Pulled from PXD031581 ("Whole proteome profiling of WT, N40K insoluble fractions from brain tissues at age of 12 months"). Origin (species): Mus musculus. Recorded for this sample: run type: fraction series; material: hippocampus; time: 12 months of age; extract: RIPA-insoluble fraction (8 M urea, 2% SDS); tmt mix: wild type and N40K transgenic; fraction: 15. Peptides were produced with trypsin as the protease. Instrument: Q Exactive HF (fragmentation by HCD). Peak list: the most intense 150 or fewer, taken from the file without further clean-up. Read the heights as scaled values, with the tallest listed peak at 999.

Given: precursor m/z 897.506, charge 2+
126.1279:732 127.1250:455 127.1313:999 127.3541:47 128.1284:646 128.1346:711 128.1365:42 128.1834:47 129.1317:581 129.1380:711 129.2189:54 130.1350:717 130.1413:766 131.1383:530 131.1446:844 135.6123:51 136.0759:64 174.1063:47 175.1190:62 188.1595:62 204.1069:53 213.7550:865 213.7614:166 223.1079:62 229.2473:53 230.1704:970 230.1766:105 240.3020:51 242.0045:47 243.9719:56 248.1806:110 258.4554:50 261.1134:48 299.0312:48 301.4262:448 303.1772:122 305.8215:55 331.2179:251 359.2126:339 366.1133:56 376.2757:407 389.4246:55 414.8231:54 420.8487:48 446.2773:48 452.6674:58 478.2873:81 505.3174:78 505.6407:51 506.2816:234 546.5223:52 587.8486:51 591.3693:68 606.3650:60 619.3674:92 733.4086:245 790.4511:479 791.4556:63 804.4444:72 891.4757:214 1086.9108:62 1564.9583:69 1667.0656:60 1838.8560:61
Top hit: [TMT6plex]-EFLNASLPSTEK[TMT6plex]
Match probability: 99%
Modifications: a TMT 6/10/11-plex tag on the N-terminus and a TMT 6/10/11-plex tag on K12
Formula: C75[13C]8H134N16[15N]2O25
Monoisotopic mass: 1792.9977 Da
Backbone bonds with an ion: 10 of 11
Taxon: Mus musculus
Ion assignments: [(127.1313, "tag reporter"), (230.1704, "whole tag"), (131.1446, "tag reporter"), (130.1413, "tag reporter"), (126.1279, "tag reporter"), (130.1350, "tag reporter"), (128.1346, "tag reporter"), (129.1380, "tag reporter"), (128.1284, "tag reporter"), (129.1317, "tag reporter"), (131.1383, "tag reporter"), (790.4511, "y5"), (127.1250, "tag reporter"), (376.2757, "y1"), (359.2126, "b1"), (331.2179, "a1"), (733.4086, "b4"), (506.2816, "b2"), (891.4757, "b6"), (619.3674, "b3"), (478.2873, "a2"), (505.3174, "y2"), (804.4444, "b5"), (591.3693, "a3"), (791.4556, "y5 isotope"), (606.3650, "y3"), (128.1365, "tag reporter")]